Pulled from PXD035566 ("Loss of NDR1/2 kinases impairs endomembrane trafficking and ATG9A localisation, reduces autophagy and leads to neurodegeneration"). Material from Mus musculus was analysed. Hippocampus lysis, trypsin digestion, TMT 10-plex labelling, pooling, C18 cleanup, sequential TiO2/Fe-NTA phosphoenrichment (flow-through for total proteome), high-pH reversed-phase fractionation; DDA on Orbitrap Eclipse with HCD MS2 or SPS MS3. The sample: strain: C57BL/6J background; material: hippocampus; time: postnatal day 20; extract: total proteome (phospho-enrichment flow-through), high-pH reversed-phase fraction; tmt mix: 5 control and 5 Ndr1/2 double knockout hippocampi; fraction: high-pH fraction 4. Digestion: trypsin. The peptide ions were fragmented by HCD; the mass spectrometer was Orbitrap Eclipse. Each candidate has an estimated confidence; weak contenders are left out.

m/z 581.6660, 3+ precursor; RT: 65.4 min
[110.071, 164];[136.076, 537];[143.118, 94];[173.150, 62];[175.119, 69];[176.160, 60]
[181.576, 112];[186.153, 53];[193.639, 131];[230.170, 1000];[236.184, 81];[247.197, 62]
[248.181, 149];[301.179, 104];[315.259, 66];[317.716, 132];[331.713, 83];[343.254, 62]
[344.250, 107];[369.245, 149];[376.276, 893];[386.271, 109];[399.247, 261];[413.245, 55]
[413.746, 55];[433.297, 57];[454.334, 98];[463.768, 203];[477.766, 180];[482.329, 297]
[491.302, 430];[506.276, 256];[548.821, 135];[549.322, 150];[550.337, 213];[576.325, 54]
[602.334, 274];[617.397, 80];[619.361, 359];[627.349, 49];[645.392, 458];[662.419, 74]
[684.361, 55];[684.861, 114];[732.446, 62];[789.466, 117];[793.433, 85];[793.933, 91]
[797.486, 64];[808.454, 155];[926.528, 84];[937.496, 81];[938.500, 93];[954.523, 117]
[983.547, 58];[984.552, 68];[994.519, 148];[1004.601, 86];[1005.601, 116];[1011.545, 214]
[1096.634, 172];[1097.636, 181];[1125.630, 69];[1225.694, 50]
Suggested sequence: [+229.1629]-RLYYEGLQDK[+229.1629]
Chance of being right: 99%
Competing matches: none
PTMs: a TMT 6/10/11-plex tag on the N-terminus and a TMT 6/10/11-plex tag on K10
Calculated monoisotopic mass: 1741.9769 Da
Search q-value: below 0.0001
Protein's organism: Mus musculus
Measured neutral mass: 1741.976 Da
Peak identities: 136.076 imm Y, 193.639 b(1)(2+), 230.170 whole tag, 301.179 y(3)-18(2+), 331.713 b(3)(2+), 376.276 y(1), 386.271 b(1), 413.245 b(4)(2+), 413.746 b(4)(2+) 13C, 477.766 b(5)(2+), 482.329 b(2)-17, 491.302 y(2), 506.276 b(6)(2+), 602.334 y(3)-17, 619.361 y(3), 645.392 b(3)-17, 662.419 b(3), 684.361 b(9)(2+), 732.446 y(4), 789.466 y(5), 808.454 b(4)-17, 926.528 a(5), 937.496 b(5)-17, 938.500 b(5)-17 13C, 954.523 b(5), 983.547 a(6), 984.552 a(6) 13C, 994.519 b(6)-17, 1011.545 b(6)